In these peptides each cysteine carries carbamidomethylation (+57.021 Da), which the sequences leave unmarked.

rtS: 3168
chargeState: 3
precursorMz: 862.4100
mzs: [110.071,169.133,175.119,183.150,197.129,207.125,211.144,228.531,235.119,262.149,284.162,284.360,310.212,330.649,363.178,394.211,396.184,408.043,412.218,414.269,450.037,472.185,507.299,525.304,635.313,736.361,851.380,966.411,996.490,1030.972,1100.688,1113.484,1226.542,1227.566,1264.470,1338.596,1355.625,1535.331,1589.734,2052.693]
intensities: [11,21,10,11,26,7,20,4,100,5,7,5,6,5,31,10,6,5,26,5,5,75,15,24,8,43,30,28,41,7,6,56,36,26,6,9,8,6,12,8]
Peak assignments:
235.12  int PH
472.19  int PGMAD
1113.48  y10
736.36  y7
996.49  b10
363.18  int PHQ
851.38  y8
966.41  y9
197.13  int PV
1227.57  y23-NH3++
412.22  int PVSQ
525.30  b5
169.13  int PV-CO
211.14  b2
507.30  b5-H2O
183.15  a2
110.07  imm(H)
175.12  y1
635.31  y6
207.13  int PH-CO
284.16  int PVS
310.21  b3
262.15  y2
ID: IPVSQPGMADPHQLFDDTSSAQSR as its M+1 isotope - 85%
Matched intensity: 81%; Backbone bonds with an ion: 11 of 23

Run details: Organism: Homo sapiens. The proteins were cleaved with trypsin. Which fragmentation method? HCD.